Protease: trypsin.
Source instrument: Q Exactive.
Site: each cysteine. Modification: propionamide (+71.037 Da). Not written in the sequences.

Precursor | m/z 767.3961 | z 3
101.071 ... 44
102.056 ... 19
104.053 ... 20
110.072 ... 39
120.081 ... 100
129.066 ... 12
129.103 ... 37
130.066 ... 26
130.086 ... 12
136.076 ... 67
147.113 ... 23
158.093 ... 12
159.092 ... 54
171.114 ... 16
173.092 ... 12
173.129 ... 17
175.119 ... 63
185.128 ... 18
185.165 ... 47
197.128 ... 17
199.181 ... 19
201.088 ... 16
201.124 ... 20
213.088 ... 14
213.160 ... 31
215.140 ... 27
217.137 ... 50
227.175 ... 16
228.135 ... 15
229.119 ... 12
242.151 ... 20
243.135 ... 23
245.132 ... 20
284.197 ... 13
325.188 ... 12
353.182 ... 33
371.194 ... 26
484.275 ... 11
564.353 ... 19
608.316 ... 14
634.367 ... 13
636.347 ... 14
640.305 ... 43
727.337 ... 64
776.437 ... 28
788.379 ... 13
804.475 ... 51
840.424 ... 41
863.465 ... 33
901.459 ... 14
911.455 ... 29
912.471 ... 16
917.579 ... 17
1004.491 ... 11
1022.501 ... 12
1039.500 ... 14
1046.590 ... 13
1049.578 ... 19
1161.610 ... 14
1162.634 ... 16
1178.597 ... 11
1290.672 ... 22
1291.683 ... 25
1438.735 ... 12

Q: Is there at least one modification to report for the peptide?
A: No, nothing to report.

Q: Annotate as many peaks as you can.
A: y1 +R = 175.119; y4 +IYI = 564.353; y6 +PD = 776.437; y7 +S = 863.465; y9 +SV = 1049.578; y10 +E = 1178.597; y11 +I = 1291.683; y12 +F = 1438.735; b2 +VL = 213.160; b3 +A = 284.197; y1-NH3 = 158.093; a2 = 185.165; int SVSP = 371.194; immonium E = 102.056; immonium H = 110.072; immonium F = 120.081; immonium Y = 136.076

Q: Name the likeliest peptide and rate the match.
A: VLAYYDHFIESVSPDIYIR (0.99)

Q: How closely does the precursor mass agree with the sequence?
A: The error is +6.1 ppm relative to the theoretical m/z of 767.3914.